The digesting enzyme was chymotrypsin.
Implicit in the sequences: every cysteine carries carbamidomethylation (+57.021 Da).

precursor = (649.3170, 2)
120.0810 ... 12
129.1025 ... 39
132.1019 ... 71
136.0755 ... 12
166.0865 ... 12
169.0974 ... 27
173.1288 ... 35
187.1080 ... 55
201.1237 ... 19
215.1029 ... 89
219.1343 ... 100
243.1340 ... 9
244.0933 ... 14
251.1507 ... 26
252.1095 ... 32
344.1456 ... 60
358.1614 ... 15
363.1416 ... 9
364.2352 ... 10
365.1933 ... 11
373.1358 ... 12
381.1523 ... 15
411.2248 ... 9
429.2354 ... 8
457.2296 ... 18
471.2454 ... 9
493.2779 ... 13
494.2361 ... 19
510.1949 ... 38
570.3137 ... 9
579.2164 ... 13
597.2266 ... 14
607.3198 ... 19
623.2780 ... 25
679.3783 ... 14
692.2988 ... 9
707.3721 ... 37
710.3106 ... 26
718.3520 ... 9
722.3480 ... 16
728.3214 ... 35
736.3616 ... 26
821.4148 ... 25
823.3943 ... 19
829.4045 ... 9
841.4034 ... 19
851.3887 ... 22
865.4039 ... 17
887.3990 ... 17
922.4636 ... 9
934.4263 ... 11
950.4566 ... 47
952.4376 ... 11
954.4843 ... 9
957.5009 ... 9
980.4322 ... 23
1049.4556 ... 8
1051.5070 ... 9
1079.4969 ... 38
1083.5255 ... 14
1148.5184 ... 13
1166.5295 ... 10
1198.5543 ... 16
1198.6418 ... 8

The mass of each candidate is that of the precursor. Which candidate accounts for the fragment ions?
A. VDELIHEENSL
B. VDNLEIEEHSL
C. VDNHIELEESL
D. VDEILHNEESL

Result: D, VDEILHNEESL. The number of matched b and y ions is 14 for A, 7 for B, 9 for C and 16 for D.

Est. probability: 99%
Matched peaks: y1 = 132.10 | a2 = 187.11 | y2-H2O = 201.12 | b2 = 215.10 | y2 = 219.13 | int EI = 243.13 | int NE = 244.09 | int LH = 251.15 | int HN = 252.11 | b3 = 344.15 | int DEI = 358.16 | int HNE-H2O = 363.14 | int ILH = 364.24 | int LHN = 365.19 | int NEE = 373.14 | int HNE = 381.15 | a4 = 429.24 | b4 = 457.23 | int DEIL = 471.25 | int EILH = 493.28 | int LHNE = 494.24 | int HNEE = 510.19 | b5 = 570.31 | a6 = 679.38 | b6 = 707.37 | y6-H2O = 710.31 | y6 = 728.32 | b7 = 821.41 | y7-H2O = 823.39 | y7 = 841.40 | a8 = 922.46 | b8 = 950.46 | y8 = 954.48 | a9 = 1051.51 | b9 = 1079.50 | y9 = 1083.53 | b10-H2O = 1148.52 | b10 = 1166.53 | y10 = 1198.55